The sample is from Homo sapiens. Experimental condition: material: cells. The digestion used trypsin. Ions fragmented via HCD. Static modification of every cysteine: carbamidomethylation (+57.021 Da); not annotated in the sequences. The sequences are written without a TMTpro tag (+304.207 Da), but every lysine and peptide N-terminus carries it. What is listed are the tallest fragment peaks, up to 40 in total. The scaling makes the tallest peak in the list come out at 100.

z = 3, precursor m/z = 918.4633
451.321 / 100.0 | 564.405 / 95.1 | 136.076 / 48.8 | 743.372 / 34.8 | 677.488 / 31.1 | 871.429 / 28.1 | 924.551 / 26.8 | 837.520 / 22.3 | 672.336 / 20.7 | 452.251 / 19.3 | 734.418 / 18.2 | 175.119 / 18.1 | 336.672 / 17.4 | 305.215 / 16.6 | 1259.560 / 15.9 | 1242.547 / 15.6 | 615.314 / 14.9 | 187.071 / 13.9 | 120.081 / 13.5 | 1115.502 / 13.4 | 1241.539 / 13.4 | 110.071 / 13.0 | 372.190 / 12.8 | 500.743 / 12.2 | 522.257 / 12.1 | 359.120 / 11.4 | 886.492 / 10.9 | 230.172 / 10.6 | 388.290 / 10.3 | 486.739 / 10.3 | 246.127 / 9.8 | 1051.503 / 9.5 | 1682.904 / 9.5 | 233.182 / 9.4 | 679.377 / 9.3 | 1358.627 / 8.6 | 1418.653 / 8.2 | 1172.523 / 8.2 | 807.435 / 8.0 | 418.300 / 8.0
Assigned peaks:
y1 451.321
y2 564.405
y3 677.488
y4 837.520
y5 924.551
b1 452.251
b2 615.314
b3 672.336
b4 743.372
b5 871.429
b7 1115.502
b8 1172.523
b9 1259.560
b10 1358.627
b4-CH4SO 679.377
b5-CH4SO 807.435
b7-CH4SO 1051.503
b9-H2O 1241.539
internal GE 187.071
internal GEGD 359.120
immonium Y 136.076
whole tag 305.215
b9-H2O M+1 1242.547
First choice: M(ox)YGAQEDGSVGEGDLSCILK
Match confidence: 0.99
PTMs: oxidation on M1
Chemical formula: C104[13C]14H191N25[15N]4O41S2
Precursor error: +4.9 ppm
Share of listed intensity explained: 74%
Bonds covered: 14 of 19
Organism: Homo sapiens